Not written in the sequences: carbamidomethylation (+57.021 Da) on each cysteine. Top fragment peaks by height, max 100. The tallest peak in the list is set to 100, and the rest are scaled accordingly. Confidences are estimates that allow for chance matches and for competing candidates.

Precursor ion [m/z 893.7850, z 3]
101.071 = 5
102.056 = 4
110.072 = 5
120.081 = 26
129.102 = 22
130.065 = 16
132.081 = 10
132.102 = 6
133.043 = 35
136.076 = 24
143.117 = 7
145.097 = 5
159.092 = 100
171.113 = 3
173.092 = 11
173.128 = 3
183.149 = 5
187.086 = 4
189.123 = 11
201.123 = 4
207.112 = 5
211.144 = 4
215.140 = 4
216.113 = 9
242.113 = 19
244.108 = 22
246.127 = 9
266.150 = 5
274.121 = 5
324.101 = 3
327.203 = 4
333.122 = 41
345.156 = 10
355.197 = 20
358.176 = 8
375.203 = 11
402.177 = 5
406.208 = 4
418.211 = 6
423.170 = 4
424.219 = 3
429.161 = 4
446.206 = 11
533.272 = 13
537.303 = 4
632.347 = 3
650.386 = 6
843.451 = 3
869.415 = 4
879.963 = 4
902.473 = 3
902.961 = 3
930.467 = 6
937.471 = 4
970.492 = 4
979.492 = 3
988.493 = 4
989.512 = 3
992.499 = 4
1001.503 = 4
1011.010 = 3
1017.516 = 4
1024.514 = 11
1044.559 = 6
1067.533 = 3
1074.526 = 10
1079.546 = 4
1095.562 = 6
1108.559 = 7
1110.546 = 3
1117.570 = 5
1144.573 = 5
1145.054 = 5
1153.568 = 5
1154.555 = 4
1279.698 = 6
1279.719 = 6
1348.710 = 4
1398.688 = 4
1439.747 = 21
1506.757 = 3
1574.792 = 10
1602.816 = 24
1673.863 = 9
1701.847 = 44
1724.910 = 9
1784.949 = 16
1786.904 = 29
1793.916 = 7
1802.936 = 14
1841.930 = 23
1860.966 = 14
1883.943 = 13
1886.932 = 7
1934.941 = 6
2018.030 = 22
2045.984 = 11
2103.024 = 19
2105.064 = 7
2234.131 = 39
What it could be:
1. TACLPPAGTILPRNYVCYVTGWGL (0.90)
Calculated mass: 2678.3349 Da
Mass error: -0.6 ppm
Explained intensity: 38%
Bonds covered: 10 of 23
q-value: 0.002
Taxon: Mus musculus
Measured neutral mass: 2678.333 Da
Residues whose order the peaks leave open: T1-A2, P5-T9, I10-V16, C17-Y18, T20-G21
Labelled peaks:
132.102 y1
133.043 imm C(cam)
136.076 imm Y
145.097 a2
159.092 imm W
171.113 y2-H2O
173.092 b2
189.123 y2
266.150 PPA internal
333.122 b3
345.156 ACL internal
375.203 y3
402.177 TGWG internal
418.211 a4
423.170 YVC internal
424.219 PPAGT internal
446.206 b4
533.272 y5
537.303 PPAGTI internal
632.347 y6
869.415 b9
1024.514 b18++
1108.559 y20-H2O++
1117.570 y20++
1144.573 b21-NH3++
1724.910 b16
1793.916 y15-NH3
2234.131 y20

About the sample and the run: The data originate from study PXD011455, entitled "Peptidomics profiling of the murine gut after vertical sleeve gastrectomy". This one is from Mus musculus. Experimental condition: extract: 80% acetonitrile supernatant, HLB solid phase extraction, reduced and alkylated peptides. The analysis was done without digesting the sample with a protease. Instrument used: Q Exactive.